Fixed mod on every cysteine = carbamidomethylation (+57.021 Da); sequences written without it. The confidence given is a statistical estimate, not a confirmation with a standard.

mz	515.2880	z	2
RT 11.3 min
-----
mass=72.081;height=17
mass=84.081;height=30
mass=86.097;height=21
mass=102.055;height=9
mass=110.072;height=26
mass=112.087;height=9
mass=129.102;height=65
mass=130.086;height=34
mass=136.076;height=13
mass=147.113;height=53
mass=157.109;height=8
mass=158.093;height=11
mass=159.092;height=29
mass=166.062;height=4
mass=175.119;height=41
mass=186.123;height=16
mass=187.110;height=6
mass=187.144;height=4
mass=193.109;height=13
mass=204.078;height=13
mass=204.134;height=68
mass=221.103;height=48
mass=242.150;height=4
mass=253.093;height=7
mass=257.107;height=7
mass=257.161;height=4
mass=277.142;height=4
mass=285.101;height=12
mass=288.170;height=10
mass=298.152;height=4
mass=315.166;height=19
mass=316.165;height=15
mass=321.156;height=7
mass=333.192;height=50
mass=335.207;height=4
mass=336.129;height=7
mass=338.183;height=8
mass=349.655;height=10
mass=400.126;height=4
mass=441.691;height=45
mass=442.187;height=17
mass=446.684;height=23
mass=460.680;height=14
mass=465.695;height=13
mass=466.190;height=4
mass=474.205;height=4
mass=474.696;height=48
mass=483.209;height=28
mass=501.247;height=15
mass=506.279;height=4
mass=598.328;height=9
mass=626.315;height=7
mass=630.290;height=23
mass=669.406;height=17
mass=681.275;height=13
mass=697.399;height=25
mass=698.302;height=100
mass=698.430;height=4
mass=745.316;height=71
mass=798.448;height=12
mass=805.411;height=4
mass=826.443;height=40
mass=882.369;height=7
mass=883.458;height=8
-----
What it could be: {"VGREVGVEGK": "90%"}
Error: -0.0 ppm | Cleavages seen: 4 of 9 | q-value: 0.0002 | Protein's organism: Frankia alni | Precursor neutral mass: 1028.561 Da | Residues the ladder does not order: V1-G6
Fragment matches:
72.081	immonium V
84.081	immonium K-NH3
102.055	immonium E
112.087	immonium R-NH3
129.102	a2
130.086	y1-NH3
147.113	y1
186.123	y2-H2O
187.110	y2-NH3
204.134	y2
315.166	y3-H2O
506.279	parent-H2O++
598.328	b6
669.406	a7
697.399	b7
798.448	a8
826.443	b8
883.458	b9
Further peaks fit a co-eluting peptide: M(+15.99)HDEYYR, 2+, precursor 515.21. Ions: y1 175.119, b2 285.101, y2 338.183, b3 400.126, y3 501.247, y4 630.290, y5 745.316, y6 882.369

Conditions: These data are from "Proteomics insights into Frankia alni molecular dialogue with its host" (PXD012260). In terms of species, the sample is from Frankia alni ACN14a. Sample details: strain: ACN14a. Enzyme: trypsin. The peptides were measured on Q Exactive.